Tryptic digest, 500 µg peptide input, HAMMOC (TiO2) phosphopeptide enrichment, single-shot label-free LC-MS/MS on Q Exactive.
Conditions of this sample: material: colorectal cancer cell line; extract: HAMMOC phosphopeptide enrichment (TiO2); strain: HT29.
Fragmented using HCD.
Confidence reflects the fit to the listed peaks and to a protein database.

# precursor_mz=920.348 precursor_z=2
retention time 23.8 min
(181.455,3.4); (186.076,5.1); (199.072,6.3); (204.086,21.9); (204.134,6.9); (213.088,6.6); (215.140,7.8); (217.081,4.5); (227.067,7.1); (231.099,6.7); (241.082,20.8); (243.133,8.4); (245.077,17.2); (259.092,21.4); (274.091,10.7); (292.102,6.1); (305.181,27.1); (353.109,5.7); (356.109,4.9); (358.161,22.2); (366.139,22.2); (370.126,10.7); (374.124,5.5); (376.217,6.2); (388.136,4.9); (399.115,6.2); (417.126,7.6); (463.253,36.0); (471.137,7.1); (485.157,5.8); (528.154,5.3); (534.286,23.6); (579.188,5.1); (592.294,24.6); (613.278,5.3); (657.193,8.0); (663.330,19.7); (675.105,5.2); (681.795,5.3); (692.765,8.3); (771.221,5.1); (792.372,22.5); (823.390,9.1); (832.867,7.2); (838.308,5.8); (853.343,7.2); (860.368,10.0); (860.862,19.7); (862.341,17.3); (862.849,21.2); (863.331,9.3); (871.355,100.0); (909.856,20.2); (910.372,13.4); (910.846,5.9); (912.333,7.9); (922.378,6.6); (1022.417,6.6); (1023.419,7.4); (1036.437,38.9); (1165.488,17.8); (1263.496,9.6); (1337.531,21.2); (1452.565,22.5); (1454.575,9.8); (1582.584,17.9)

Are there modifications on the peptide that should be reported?
No, nothing to report.

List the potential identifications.
EEEDGDEDEEAESATGK
ID confidence: firm, 99%
Not ruled out: -

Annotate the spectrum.
| m/z | ion |
|---|---|
| 1036.437 | y10+ |
| 463.253 | y5+ |
| 305.181 | y3+ |
| 592.294 | y6+ |
| 1452.565 | y14+ |
| 792.372 | y8+ |
| 259.092 | b2+ |
| 1337.531 | y13+ |
| 241.082 | b2-H2O+ |
| 663.330 | y7+ |
| 1165.488 | y11+ |
| 370.126 | b3-H2O+ |
| 1263.496 | y12-NH3+ |
| 657.193 | b6-H2O+ |
| 417.126 | EDGD internal |
| 204.134 | y2+ |
| 231.099 | a2+ |
| 376.217 | y4+ |
| 485.157 | b4-H2O+ |
| 388.136 | b3+ |